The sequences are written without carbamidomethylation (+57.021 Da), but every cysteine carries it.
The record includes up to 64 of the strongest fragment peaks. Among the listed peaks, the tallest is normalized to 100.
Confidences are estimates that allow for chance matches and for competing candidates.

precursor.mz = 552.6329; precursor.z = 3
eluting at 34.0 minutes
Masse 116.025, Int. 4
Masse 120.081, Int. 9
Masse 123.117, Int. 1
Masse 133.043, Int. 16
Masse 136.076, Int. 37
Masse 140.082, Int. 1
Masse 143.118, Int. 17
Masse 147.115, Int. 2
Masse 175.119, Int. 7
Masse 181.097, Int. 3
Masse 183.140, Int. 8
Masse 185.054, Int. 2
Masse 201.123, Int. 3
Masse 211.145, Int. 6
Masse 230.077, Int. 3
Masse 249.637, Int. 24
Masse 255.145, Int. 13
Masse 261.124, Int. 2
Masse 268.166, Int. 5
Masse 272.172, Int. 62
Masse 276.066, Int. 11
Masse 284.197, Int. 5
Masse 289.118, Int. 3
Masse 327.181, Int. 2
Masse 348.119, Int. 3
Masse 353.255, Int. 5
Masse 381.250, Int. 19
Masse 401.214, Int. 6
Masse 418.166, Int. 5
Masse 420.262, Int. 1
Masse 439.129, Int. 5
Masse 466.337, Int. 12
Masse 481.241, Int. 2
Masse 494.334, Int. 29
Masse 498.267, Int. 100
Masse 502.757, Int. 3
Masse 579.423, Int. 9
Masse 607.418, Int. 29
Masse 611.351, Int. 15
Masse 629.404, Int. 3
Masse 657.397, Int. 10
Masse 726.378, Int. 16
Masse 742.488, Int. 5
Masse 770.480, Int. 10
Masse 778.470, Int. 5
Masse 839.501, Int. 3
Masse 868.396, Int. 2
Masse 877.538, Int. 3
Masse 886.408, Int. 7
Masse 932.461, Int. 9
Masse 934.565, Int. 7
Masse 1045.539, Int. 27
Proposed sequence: IPIGLLYCDLPEPR
ID confidence: confident
Modifications: only the fixed ones
Chemical formula: C76H122N18O21S
Calculated monoisotopic mass: 1654.8753 Da
Mass error: +1.0 ppm
Bonds covered: 11 of 13
Protein: Serotransferrin (TF, P02787)
Assigned peaks: 133.043 imm. C(cam), 136.076 imm. Y, 175.119 y_1, 211.145 b_2, 249.637 y_4²⁺, 255.145 y_2-NH3, 268.166 internal-PIG, 272.172 y_2, 276.066 internal-CD, 284.197 internal-IGL, 353.255 a_4, 381.250 b_4, 401.214 y_3, 439.129 internal-YCD, 466.337 a_5, 481.241 y_4-NH3, 494.334 b_5, 498.267 y_4, 579.423 a_6, 607.418 b_6, 611.351 y_5, 657.397 internal-PIGLLY, 726.378 y_6, 742.488 a_7, 770.480 b_7, 868.396 y_7-H2O, 886.408 y_7, 1045.539 b_9

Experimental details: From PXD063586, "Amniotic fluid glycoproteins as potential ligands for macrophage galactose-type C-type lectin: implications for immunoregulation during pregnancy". Organism(s): Homo sapiens. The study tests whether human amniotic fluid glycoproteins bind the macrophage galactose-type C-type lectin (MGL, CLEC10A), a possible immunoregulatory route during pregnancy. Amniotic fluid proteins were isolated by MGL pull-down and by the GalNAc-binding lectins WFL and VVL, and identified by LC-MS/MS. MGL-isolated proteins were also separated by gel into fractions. Sample conditions: material: amniotic fluid. Peptides were produced with trypsin as the protease. Measurements were performed with Orbitrap Exploris 480 as the instrument.